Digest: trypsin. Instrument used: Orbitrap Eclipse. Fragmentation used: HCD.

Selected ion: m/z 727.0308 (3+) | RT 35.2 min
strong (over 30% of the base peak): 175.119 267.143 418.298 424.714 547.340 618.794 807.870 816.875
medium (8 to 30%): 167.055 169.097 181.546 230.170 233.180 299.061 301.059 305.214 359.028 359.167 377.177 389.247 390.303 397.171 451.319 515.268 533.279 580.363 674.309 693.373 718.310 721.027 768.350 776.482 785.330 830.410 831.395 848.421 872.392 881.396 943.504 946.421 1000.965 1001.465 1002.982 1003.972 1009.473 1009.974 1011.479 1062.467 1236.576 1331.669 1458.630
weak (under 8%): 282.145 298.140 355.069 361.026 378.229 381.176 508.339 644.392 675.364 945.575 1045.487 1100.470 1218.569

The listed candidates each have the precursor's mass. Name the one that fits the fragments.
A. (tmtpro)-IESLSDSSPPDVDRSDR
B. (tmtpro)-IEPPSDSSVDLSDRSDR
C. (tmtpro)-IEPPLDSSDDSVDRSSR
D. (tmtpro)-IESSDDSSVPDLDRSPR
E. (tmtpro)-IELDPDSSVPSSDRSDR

Answer: B

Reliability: high
Explained peaks:
175.119 y1
267.143 y4^2
282.145 int. PPS
305.214 cleaved tag
359.167 y3-H2O
377.177 y3
390.303 a1
397.171 int. PPSD
418.298 b1
424.714 y7^2
515.268 y4-H2O
533.279 y4
547.340 b2
618.794 y11^2
644.392 b3
718.310 y6-NH3
721.027 p-H2O^3
768.350 y14^2
807.870 y15-H2O^2
816.875 y15^2
830.410 y7-H2O
831.395 y7-NH3
848.421 y7
872.392 y16-H2O^2
881.396 y16^2
943.504 b6
946.421 y8-NH3
1002.982 b16^2
1045.487 y9-NH3
1218.569 y11-H2O
1236.576 y11
1331.669 b10